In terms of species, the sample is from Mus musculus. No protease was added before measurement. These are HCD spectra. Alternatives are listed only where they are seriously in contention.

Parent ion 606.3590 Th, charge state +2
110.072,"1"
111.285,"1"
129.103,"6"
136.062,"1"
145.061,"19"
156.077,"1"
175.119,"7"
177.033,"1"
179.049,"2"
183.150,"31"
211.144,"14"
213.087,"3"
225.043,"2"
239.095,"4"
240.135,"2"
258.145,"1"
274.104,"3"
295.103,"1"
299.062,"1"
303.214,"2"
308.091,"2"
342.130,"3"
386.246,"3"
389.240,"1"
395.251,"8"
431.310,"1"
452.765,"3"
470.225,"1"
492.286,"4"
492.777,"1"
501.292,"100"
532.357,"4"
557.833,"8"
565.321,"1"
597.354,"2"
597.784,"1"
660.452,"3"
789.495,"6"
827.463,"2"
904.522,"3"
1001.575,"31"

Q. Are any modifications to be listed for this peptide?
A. No modifications to list.

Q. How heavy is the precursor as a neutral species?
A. That works out to 1210.703 Da: (m/z − 1.00728) × 2.

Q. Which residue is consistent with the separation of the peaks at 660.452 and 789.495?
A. Gap: 129.043 | Match: glutamate (E) | Residue mass: 129.043

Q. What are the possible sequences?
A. PLPDEKTKKR
Confidence in the match: confident, 99%
Close rivals: none

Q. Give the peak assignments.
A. y8++ at 501.29, a2+ at 183.15, y8+ at 1001.58, b2+ at 211.14, y9++ at 557.83, y6++ at 395.25, y1+ at 175.12, y6+ at 789.50, y8-H2O++ at 492.29, y4+ at 532.36, y5+ at 660.45, y6-H2O++ at 386.25, y7+ at 904.52, int PD at 213.09, y7++ at 452.77, int PDE at 342.13, prec-H2O++ at 597.35, int EK-H2O at 240.14, y2+ at 303.21, int PDEK at 470.23, y3+ at 431.31, int EK at 258.15, y8-NH3++ at 492.78

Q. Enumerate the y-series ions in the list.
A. y1, y2, y3, y4, y5, y6, y7, y8 and y9.

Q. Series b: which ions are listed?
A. b2.

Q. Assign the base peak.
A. m/z 501.292 is due to y8++, that is, the last 8 residues (PDEKTKKR), charge 2+.